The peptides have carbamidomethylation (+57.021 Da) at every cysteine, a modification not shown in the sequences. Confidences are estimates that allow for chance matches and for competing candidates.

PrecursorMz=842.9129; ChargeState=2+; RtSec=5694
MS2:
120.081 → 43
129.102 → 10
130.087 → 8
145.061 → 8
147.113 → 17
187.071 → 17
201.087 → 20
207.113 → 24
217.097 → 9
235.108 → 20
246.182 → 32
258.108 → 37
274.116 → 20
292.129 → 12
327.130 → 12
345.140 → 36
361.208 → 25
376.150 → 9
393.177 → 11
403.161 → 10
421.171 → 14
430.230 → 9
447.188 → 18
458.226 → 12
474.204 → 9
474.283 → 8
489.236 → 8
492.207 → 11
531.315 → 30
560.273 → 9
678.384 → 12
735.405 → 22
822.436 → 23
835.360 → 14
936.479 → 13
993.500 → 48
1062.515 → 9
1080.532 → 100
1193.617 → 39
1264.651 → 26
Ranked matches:
  FSGEALSGNSGFGIDVK (prob. 99%)
Elemental formula: C74H113N19O26
Calculated mass: 1683.8104 Da
Error: +0.5 ppm
Cleavages seen: 14 of 16
Protein: Uridylate kinase (pyrH, A0AAI8QGE7)
Position in protein: 10-26
Observed mass: 1683.811 Da
Residues whose order the peaks leave open: F1-S2, G13-I14
Fragment ions: immonium F = 120.081 | y1-18 = 129.102 | y1-17 = 130.087 | SG internal = 145.061 | y1 = 147.113 | GE internal = 187.071 | EA internal = 201.087 | a2 = 207.113 | b2-18 = 217.097 | b2 = 235.108 | y2 = 246.182 | GEA internal = 258.108 | b3-18 = 274.116 | b3 = 292.129 | SGEA internal = 345.140 | y3 = 361.208 | a4 = 393.177 | b4-18 = 403.161 | b4 = 421.171 | b5 = 492.207 | y5 = 531.315 | y6 = 678.384 | y7 = 735.405 | y8 = 822.436 | y9 = 936.479 | y10 = 993.500 | y11-18 = 1062.515 | y11 = 1080.532 | y12 = 1193.617 | y13 = 1264.651

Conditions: Sample organism: Helicobacter cinaedi CCUG 18818 = ATCC BAA-847. Proteome of Helicobacter cinaedi strain BAA-847 was profiled under standard culture conditions and after 24 h infection of M1-type macrophages derived from donor blood, to find proteins linked to pathogenicity and foam cell formation. The sample: strain: ATCC BAA-847. The sample was digested using trypsin. Spectra were acquired on Q Exactive HF.